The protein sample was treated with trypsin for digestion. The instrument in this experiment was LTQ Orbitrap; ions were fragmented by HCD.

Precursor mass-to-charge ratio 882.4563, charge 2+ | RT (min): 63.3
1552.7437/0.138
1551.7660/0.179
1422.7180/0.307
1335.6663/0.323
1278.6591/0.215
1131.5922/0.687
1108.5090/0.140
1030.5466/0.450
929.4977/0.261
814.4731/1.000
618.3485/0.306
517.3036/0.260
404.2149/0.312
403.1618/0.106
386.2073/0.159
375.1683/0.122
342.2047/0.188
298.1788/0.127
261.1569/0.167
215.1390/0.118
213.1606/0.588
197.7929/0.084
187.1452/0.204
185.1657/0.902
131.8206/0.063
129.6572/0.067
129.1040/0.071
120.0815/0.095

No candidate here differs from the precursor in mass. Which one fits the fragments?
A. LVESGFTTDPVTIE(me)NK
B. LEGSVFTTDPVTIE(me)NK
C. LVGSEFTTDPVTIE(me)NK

A; LVESGFTTDPVTIE(me)NK. Looking at matched b and y ions, we get 13 for A, 9 for B and 11 for C.

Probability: 0.90
Matched peaks:
261.1569 y2
404.2149 y3
517.3036 y4
618.3485 y5
814.4731 y7
929.4977 y8
1030.5466 y9
1131.5922 y10
1278.6591 y11
1422.7180 y13
1551.7660 y14
213.1606 b2
342.2047 b3
129.1040 y1-H2O
386.2073 y3-H2O
185.1657 a2
187.1452 internal TI-CO
215.1390 internal TI
298.1788 internal PVT
120.0815 immonium F